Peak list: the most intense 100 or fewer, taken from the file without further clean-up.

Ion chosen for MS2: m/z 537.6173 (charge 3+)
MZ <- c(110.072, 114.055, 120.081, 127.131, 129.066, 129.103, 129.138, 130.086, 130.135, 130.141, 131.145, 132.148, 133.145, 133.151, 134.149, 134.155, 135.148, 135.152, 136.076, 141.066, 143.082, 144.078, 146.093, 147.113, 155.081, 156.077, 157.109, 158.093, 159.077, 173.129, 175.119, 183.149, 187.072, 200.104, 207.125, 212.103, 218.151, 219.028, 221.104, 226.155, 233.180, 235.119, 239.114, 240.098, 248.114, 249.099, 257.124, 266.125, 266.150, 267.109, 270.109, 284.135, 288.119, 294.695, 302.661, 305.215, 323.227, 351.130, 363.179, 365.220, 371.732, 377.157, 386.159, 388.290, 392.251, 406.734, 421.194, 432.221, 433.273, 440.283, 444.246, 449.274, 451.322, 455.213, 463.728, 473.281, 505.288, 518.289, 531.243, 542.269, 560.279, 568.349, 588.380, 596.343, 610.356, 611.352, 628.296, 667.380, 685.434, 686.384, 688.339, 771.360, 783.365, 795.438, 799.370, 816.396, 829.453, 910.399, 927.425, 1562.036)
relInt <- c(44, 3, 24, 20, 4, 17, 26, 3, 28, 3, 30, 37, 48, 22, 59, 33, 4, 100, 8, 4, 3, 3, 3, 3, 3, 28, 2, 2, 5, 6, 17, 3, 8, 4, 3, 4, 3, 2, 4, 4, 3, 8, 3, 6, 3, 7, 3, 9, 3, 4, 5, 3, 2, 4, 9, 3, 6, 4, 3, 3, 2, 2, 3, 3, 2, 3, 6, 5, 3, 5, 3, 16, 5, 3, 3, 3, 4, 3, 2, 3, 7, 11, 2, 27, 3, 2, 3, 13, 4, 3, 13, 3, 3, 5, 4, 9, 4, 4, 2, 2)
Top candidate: [TMTpro]-SGFAQQQQQER, probability 90%
Elemental formula: C61[13C]7H108N20[15N]2O23 | Explained intensity: 63% | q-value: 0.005 | Source protein: Pericentrin (Pcnt, P48725) | Organism: Mus musculus | Neutral mass: 1609.830 Da | Stretches of unproven order: Q9-E10
Peaks accounted for: F immonium (120.081); tag reporter (127.131); tag reporter (129.138); tag reporter (130.135); tag reporter (130.141); tag reporter (131.145); tag reporter (132.148); tag reporter (133.145); tag reporter (133.151); tag reporter (134.149); tag reporter (134.155); tag reporter (135.148); tag reporter (135.152); y1-H2O+ (157.109); y1-NH3+ (158.093); y1+ (175.119); cleaved tag (305.215); b1+ (392.251); y3+ (432.221); b2+ (449.274); y7-H2O++ (463.728); y4-H2O+ (542.269); y4+ (560.279); a3+ (568.349); b3+ (596.343); b4+ (667.380); y5+ (688.339); b5+ (795.438); y6-NH3+ (799.370); y6+ (816.396); y7-NH3+ (927.425)

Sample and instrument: The sample derives from Mus musculus. Recorded for this sample: material: whole brain. Enzyme used for proteolysis: trypsin. Instrument: Q Exactive HF-X, HCD.